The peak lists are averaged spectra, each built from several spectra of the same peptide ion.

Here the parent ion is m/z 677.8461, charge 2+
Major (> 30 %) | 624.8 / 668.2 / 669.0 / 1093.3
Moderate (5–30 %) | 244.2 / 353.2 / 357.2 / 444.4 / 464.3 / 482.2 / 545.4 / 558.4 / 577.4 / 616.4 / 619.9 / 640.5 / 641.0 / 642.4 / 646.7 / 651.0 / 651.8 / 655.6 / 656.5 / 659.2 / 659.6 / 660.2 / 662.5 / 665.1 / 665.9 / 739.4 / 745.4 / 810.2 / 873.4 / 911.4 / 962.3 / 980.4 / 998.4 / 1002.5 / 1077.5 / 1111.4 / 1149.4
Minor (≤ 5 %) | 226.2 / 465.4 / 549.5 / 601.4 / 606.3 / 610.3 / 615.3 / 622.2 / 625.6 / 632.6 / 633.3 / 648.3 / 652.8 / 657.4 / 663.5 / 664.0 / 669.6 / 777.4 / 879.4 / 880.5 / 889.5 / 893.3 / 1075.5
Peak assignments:
y2	244.2
b8	911.4
y8	873.4
b9-H2O	980.4
y3	357.2
b10	1111.4
y4	444.4
y5	545.4
b6	739.4
y6	616.4
y7	745.4
b7	810.2
b4	482.2
y9	1002.5
b9	998.4
y10 2+	558.4
b3	353.2
b4-H2O	464.3
b8-H2O	893.3
b5	610.3
y2-H2O	226.2
What it could be:
- E[Glu->pyro-Glu]QLEQEATSLPK	0.99
Chemical formula: C58H95N15O22; Organism: Schizosaccharomyces pombe

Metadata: The sample was prepared from Schizosaccharomyces pombe. Peptides were fragmented with CID. Fragment m/z values are accurate only to about 0.5.